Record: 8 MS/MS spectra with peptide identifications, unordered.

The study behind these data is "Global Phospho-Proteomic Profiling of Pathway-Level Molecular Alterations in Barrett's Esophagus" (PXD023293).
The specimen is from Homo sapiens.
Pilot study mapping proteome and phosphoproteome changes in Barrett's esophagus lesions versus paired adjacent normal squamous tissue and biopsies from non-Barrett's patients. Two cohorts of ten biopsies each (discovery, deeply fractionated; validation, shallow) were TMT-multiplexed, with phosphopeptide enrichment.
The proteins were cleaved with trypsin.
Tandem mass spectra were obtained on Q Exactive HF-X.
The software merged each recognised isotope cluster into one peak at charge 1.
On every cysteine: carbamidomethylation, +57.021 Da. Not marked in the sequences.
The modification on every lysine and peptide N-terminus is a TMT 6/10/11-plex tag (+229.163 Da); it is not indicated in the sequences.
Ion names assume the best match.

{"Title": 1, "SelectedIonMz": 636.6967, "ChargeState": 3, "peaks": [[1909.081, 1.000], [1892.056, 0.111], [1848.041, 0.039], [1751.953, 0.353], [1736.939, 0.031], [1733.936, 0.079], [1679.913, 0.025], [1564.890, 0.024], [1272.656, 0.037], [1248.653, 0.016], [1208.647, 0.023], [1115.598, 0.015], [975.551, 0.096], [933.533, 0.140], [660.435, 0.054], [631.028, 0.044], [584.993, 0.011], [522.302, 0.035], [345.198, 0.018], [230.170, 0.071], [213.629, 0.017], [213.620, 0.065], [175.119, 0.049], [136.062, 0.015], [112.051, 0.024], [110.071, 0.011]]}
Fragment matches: {"175.119": "y1 +R", "660.435": "y3 +KQ", "933.533": "y6 +ASD", "345.198": "b1 +D", "975.551": "b5", "1248.653": "b8 +ASD", "230.170": "cleaved tag"}
Proposed peptide: DKASDASDKQR
Probability: 0.90
Runners-up: none

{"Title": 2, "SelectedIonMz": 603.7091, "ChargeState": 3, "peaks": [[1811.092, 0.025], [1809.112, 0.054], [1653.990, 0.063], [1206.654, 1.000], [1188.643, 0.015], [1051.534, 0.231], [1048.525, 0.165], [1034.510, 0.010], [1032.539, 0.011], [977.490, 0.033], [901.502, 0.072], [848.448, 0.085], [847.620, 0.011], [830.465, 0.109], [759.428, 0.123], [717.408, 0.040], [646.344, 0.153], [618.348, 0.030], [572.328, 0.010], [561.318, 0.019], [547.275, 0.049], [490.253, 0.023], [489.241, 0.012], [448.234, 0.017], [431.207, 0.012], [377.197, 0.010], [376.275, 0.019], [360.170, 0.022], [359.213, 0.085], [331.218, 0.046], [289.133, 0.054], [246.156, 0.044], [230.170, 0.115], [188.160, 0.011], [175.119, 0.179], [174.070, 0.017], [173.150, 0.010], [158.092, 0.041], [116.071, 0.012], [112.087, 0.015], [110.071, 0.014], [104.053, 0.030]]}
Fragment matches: {"376.275": "y1 +K", "359.213": "b1 +E", "572.328": "b3 +VN", "830.465": "b5-18", "331.218": "a1", "1809.112": "precursor", "230.170": "cleaved tag"}
Proposed peptide: EVNYIDKIK
Probability: 0.90
Runners-up: none

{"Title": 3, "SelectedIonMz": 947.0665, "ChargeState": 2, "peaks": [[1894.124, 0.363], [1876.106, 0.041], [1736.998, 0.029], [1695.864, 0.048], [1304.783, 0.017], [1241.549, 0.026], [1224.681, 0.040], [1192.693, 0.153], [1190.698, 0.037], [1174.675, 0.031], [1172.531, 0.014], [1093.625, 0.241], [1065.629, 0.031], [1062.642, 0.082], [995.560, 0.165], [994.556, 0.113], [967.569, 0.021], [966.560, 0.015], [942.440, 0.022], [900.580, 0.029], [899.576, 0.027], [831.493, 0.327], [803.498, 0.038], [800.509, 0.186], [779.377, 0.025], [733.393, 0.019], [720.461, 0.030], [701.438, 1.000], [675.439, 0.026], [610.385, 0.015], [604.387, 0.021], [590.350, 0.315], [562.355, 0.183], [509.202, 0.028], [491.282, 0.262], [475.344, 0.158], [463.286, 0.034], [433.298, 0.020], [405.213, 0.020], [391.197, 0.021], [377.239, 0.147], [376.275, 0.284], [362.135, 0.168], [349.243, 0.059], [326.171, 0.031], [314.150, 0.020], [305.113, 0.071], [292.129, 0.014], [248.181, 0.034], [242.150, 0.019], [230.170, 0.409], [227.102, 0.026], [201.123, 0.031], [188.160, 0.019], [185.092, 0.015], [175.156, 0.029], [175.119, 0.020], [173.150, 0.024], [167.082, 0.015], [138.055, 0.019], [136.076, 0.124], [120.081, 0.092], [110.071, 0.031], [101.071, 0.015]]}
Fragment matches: {"376.275": "y1 +K", "475.344": "y2 +V", "604.387": "y3 +E", "701.438": "y4 +P", "800.509": "y5 +V", "899.576": "y6 +V", "1062.642": "y7 +Y", "1190.698": "y8 +Q", "377.239": "b1 +F", "491.282": "b2 +N", "590.350": "b3 +V", "831.493": "b5 +LQ", "994.556": "b6 +Y", "1093.625": "b7 +V", "1192.693": "b8 +V", "1174.675": "b8-18", "349.243": "a1", "463.286": "a2", "562.355": "a3", "803.498": "a5", "966.560": "a6", "1065.629": "a7", "227.102": "int(PE)", "242.150": "int(LQ)", "292.129": "int(QY)", "326.171": "int(VPE)", "391.197": "int(QYV)", "405.213": "int(LQY)", "101.071": "Imm-Q", "120.081": "Imm-F", "136.076": "Imm-Y", "230.170": "cleaved tag", "900.580": "y6 iso1"}
Proposed peptide: FNVLQYVVPEVK
Probability: 0.99
Runners-up: none

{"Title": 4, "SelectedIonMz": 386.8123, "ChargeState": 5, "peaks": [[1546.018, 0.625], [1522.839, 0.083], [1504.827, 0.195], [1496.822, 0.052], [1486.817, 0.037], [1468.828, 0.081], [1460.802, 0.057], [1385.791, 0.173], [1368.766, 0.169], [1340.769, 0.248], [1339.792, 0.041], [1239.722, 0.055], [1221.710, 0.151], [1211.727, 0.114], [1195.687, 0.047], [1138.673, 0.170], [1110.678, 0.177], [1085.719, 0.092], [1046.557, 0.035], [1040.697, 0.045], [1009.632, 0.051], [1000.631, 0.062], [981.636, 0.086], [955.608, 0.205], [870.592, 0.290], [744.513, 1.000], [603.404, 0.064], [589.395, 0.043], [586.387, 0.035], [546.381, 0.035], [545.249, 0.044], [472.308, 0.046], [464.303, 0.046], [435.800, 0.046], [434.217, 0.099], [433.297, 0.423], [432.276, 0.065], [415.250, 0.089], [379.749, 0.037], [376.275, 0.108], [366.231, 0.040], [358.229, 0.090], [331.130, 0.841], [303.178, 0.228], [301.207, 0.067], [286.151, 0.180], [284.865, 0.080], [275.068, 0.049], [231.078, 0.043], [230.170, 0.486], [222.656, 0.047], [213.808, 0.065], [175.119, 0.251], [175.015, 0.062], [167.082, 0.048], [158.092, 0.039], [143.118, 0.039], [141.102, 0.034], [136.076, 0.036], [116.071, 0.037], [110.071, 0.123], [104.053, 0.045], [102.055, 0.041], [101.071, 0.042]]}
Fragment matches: {"175.119": "y1 +R", "303.178": "y2 +Q", "434.217": "y3 +M", "1009.632": "b4", "1138.673": "b5 +E", "1239.722": "b6 +T", "1368.766": "b7 +E", "1496.822": "b8 +Q", "158.092": "y1-17", "286.151": "y2-17", "545.249": "y4-17", "1221.710": "b6-18", "981.636": "a4", "1110.678": "a5", "1211.727": "a6", "1340.769": "a7", "1468.828": "a8", "101.071": "Imm-Q", "102.055": "Imm-E", "104.053": "Imm-M", "110.071": "Imm-H", "230.170": "cleaved tag"}
Proposed peptide: RHEKETEQMQR
Probability: 0.99
Runners-up: none

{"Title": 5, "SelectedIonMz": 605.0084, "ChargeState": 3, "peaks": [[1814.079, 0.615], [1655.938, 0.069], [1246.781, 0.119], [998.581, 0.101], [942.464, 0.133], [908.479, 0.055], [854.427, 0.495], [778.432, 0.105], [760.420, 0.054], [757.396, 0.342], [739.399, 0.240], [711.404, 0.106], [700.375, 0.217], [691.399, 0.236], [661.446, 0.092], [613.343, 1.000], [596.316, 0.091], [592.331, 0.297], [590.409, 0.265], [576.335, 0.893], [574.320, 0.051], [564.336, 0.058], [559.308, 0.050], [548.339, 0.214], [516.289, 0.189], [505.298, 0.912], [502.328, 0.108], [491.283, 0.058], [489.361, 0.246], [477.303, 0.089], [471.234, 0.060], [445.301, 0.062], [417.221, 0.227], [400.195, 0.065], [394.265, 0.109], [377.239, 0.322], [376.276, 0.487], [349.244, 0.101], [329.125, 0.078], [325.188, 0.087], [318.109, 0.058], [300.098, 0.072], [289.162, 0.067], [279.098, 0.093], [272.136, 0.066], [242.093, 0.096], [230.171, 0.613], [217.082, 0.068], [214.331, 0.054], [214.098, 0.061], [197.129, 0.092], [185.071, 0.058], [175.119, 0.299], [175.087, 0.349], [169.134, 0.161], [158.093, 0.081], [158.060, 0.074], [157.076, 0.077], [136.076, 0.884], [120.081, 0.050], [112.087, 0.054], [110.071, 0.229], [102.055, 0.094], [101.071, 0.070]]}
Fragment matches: {"376.276": "y1 +K", "489.361": "y2 +L", "590.409": "y3 +T", "661.446": "y4 +A", "377.239": "b1 +F", "491.283": "b2 +N", "592.331": "b3 +T", "691.399": "b4 +V", "778.432": "b5 +S", "574.320": "b3-18", "760.420": "b5-18", "349.244": "a1", "564.336": "a3", "102.055": "Imm-E", "120.081": "Imm-F", "230.171": "cleaved tag"}
Proposed peptide: FNTVSESGTATLK
Probability: 0.99
Runners-up: none

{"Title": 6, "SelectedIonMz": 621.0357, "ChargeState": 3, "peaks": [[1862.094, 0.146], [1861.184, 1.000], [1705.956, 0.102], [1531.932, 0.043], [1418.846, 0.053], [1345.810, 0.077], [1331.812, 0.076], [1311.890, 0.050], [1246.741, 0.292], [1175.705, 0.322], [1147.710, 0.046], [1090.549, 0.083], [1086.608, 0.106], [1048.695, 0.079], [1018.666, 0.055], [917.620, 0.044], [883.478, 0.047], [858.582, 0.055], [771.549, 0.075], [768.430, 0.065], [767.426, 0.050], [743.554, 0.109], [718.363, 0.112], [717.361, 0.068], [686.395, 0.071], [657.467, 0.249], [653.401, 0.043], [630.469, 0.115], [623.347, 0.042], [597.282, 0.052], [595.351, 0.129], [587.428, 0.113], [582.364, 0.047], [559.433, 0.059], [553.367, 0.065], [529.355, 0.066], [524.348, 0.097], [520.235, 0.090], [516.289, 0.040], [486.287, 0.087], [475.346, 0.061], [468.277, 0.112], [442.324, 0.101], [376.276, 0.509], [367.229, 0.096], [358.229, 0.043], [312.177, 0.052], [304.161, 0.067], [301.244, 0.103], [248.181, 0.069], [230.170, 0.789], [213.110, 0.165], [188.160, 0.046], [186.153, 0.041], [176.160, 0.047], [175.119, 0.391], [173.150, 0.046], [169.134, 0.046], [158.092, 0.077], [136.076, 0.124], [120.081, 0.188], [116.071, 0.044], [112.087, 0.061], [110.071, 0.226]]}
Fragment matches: {"175.119": "y1 +R", "516.289": "y4 +LNN", "686.395": "y6 +AV", "1090.549": "y10", "587.428": "b1 +K", "771.549": "b3 +AI", "858.582": "b4 +S", "1175.705": "b7 +STE", "1246.741": "b8 +A", "1345.810": "b9 +V", "158.092": "y1-17", "559.433": "a1", "630.469": "a2", "743.554": "a3", "1147.710": "a7", "112.087": "Imm-R-17", "230.170": "cleaved tag"}
Proposed peptide: KAISSTEAVLNNR
Probability: 0.99
Runners-up: none

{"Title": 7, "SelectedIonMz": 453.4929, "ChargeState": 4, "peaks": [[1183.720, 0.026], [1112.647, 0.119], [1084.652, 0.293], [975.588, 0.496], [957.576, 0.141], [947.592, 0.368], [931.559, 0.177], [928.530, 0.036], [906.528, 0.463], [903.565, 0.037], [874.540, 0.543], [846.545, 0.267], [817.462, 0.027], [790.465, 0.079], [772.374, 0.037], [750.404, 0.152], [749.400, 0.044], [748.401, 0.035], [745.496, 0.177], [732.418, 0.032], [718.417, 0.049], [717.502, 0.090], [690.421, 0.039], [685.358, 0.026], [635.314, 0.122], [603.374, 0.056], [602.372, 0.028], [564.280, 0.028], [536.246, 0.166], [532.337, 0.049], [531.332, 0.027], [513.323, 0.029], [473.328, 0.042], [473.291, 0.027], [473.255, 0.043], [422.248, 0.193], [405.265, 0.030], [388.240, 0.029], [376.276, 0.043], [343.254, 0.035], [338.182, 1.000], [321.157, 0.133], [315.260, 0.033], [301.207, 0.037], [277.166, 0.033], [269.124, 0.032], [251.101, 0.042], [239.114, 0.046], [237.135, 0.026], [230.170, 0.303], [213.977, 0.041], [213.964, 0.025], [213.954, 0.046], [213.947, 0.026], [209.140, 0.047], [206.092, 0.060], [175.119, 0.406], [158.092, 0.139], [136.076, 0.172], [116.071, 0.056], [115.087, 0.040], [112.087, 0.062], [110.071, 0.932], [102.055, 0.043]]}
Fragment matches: {"175.119": "y1 +R", "338.182": "y2 +Y", "301.207": "b1 +A", "388.240": "b2 +S", "745.496": "b3 +K", "874.540": "b4 +E", "975.588": "b5 +T", "1112.647": "b6 +H", "158.092": "y1-17", "321.157": "y2-17", "536.246": "y4-64", "635.314": "y5-64", "772.374": "y6-64", "957.576": "b5-18", "717.502": "a3", "846.545": "a4", "947.592": "a5", "1084.652": "a6", "209.140": "int(HV-28)", "237.135": "int(HV)", "239.114": "int(TH)", "102.055": "Imm-E", "110.071": "Imm-H", "112.087": "Imm-R-17", "136.076": "Imm-Y", "230.170": "cleaved tag"}
Proposed peptide: ASKETHVM(+15.99)DYR
Probability: 0.99
Runners-up: none

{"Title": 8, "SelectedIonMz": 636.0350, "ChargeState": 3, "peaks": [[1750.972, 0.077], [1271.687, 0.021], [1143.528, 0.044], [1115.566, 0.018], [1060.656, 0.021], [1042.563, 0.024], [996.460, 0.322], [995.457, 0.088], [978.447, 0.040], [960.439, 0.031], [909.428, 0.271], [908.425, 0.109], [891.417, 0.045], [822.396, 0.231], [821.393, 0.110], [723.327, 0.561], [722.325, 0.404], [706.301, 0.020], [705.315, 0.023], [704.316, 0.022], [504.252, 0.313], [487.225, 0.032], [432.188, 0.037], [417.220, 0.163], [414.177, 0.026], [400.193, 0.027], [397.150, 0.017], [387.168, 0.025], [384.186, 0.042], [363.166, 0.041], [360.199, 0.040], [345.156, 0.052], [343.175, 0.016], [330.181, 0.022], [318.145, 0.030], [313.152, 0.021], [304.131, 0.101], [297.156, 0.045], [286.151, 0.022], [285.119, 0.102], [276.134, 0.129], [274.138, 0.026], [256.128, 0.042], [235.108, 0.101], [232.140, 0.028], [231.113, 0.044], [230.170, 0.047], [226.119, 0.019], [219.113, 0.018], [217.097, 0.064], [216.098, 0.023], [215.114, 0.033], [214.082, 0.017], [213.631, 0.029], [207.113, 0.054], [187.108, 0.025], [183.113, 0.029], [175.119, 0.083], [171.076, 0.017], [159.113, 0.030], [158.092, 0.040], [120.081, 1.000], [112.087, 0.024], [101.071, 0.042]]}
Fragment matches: {"175.119": "y1 +R", "360.199": "y3 +NA", "417.220": "y4 +G", "1042.563": "y10", "1060.656": "b5", "158.092": "y1-17", "343.175": "y3-17", "400.193": "y4-17", "101.071": "Imm-Q", "112.087": "Imm-R-17", "230.170": "cleaved tag"}
Proposed peptide: NYKPVVQTTGNAR
Probability: 0.90
Runners-up: none